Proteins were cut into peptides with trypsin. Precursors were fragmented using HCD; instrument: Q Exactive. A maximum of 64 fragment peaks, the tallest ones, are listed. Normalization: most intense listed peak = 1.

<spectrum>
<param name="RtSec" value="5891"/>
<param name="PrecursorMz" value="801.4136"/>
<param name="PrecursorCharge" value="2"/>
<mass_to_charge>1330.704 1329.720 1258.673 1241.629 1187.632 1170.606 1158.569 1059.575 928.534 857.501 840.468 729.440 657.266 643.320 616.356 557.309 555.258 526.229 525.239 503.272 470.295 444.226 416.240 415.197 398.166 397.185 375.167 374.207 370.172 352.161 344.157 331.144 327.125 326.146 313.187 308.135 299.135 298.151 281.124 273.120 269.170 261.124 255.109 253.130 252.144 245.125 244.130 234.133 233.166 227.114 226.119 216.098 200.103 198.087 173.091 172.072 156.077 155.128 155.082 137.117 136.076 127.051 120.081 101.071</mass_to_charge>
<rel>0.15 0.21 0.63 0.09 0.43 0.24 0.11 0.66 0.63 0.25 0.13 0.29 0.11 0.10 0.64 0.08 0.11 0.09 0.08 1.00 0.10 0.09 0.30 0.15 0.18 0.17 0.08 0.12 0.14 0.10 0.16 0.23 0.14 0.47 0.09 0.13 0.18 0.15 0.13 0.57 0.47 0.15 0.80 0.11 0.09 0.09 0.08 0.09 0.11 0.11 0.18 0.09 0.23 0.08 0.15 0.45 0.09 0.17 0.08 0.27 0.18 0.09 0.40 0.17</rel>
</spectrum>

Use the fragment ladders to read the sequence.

The precursor appears at m/z 801.4136 with charge 2+; its neutral mass is 1600.813 Da.

y ions: C-terminus first, starting mass water plus a proton (19.018):
y1 155.128: +136.110 = K(+8.01)
y2 269.170: +114.042 = N
y3 416.240: +147.070 = F
y4 503.272: +87.032 = S
y5 616.356: +113.084 = L/I
y6 729.440: +113.084 = L/I
y7 857.501: +128.061 = Q
y8 928.534: +71.033 = A
y9 1059.575: +131.041 = M
y10 1187.632: +128.057 = Q
y11 1258.673: +71.041 = A
y12 1329.720: +71.047 = A
MH+ exceeds the last y ion by 272.10, corresponding to a gap that this step does not resolve

Series: b; read from: N-terminus; start: a proton (1.007):
b2 172.072: +171.065 = tentatively G + N, order unknown
b3 273.120: +101.048 = T
b4 344.157: +71.037 = A
b5 415.197: +71.040 = A

These singly charged ions give only part of the sequence: [171.065 Da]TAAQMAQLLSFNK[+8.0142]. Mass does not tell L from I, so L stands for either.

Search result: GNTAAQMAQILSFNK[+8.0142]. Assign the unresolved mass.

171.065: GN, 171.064 by calculation
The whole peptide comes to 1600.812 Da, against 1600.813 measured.

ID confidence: 99%
Interpreted peaks: Imm-Q at 101.071, Imm-F at 120.081, y1-H2O at 137.117, TA-H2O internal at 155.082, y1 at 155.128, b2 at 172.072, TA internal at 173.091, NT-H2O internal at 198.087, AQ internal at 200.103, NT internal at 216.098, TAA-H2O internal at 226.119, TAA internal at 244.130, a3 at 245.125, y2-NH3 at 252.144, b3-H2O at 255.109, y2 at 269.170, b3 at 273.120, AQI internal at 313.187, b4-H2O at 326.146, AQM internal at 331.144, b4 at 344.157, b5-H2O at 397.185, b5-NH3 at 398.166, b5 at 415.197, y3 at 416.240, MAQI internal at 444.226, y4 at 503.272, b6-H2O at 525.239, b6-NH3 at 526.229, y5 at 616.356, b7-NH3 at 657.266, y6 at 729.440, y7-NH3 at 840.468, y7 at 857.501, y8 at 928.534, y9 at 1059.575, y10-NH3 at 1170.606, y10 at 1187.632, y11 at 1258.673, y12 at 1329.720